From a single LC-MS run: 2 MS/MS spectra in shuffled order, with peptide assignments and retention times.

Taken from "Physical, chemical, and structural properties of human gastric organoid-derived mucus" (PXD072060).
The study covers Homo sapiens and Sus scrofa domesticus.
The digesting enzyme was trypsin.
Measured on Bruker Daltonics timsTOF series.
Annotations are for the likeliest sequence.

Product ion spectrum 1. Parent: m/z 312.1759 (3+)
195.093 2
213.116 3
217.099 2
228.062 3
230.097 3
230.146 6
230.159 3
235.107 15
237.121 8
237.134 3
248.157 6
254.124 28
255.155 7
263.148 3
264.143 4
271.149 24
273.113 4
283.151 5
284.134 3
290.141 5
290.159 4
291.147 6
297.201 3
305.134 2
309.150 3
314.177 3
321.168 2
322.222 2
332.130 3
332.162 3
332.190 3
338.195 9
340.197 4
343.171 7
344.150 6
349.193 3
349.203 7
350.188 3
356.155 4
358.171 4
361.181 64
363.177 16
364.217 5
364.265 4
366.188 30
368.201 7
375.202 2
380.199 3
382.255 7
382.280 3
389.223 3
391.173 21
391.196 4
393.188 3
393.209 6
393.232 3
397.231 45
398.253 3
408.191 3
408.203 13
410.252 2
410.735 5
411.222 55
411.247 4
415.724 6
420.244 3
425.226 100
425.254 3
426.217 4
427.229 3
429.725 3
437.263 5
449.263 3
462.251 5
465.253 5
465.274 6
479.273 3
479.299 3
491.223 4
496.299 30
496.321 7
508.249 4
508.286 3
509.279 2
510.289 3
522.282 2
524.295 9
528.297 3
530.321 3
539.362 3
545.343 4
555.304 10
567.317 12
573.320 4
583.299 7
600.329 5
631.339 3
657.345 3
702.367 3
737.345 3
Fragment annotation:
  248.157 y2 +TK
  411.222 y3 +Y
  510.289 y4 +V
  567.317 y5 +G
  410.735 y7++ +RP
  271.149 b2 +NR
  368.201 b3 +P
  425.226 b4 +G
  213.116 b4++
  524.295 b5 +V
  230.146 y2-H2O
  393.209 y3-H2O
  254.124 b2-NH3
  350.188 b3-H2O
  408.203 b4-NH3
  397.231 a4
  496.299 a5
  410.252 internal RPGV
Sequence: NRPGVYTK
P(correct): 99%
Elution time: 4.1 minutes

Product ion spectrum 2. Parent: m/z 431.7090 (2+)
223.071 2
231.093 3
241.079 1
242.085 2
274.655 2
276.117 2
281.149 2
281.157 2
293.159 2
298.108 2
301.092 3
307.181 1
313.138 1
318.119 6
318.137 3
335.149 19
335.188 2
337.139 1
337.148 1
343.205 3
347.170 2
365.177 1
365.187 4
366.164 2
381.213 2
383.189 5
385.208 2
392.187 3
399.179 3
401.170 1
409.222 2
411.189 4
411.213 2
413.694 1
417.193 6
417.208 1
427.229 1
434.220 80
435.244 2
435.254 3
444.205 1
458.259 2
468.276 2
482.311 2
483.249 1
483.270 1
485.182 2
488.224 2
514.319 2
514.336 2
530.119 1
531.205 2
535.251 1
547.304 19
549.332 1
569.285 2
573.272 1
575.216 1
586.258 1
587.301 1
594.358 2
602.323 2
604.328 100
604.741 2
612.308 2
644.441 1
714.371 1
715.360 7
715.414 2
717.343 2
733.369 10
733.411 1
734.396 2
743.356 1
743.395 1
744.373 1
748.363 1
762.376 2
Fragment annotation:
  335.149 y2 +C[+57.0215]R
  434.220 y3 +V
  547.304 y4 +L
  604.328 y5 +G
  733.369 y6 +E
  417.193 y3-NH3
  587.301 y5-NH3
  715.360 y6-H2O
  298.108 b3-H2O
  411.189 b4-H2O
Sequence: EEGLVC[+57.0215]R
P(correct): 99%
Elution time: 9.3 minutes